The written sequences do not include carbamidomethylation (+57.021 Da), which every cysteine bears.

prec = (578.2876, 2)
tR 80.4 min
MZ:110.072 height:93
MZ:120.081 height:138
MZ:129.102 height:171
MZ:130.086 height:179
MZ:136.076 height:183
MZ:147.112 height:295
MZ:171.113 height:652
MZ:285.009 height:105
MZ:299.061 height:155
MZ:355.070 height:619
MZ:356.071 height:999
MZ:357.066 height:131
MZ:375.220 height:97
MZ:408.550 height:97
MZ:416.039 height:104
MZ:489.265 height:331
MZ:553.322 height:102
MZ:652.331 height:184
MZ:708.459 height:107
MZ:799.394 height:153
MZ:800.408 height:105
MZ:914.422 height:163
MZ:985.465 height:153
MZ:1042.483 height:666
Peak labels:
| m/z | ion |
|---|---|
| 120.081 | imm(F) |
| 129.102 | y1-H2O |
| 130.086 | y1-NH3 |
| 136.076 | imm(Y) |
| 147.112 | y1 |
| 171.113 | b2 |
| 375.220 | y3 |
| 489.265 | y4 |
| 652.331 | y5 |
| 799.394 | y6 |
| 914.422 | y7 |
| 985.465 | y8 |
| 1042.483 | y9 |
What it could be:
1) IGADFYNVEK (99%)
Molecular formula: C53H78N12O17 | Calculated mass: 1154.5608 Da | Intensity explained: 56% | Backbone bonds with an ion: 8 of 9 | Neutral mass: 1154.561 Da | Order not fixed by the main ion series: V8-E9

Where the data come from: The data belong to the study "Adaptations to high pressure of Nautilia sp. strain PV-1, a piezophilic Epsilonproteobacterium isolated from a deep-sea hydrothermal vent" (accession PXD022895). organism=Nautilia sp. PV-1. The study examines how hydrostatic pressure affects protein expression in a piezophilic, thermophilic, chemolithoautotrophic deep-sea vent bacterium. Cells were grown in a high-pressure continuous culture at high pressure (20 MPa) and low pressure, and in low-pressure batch culture, and compared by label-free spectral-counting proteomics with two biological and two technical replicates. Experimental condition: strain: PV-1; material: cells; genome: NZ_CP026530. The digestion used trypsin. Source instrument: Q Exactive HF.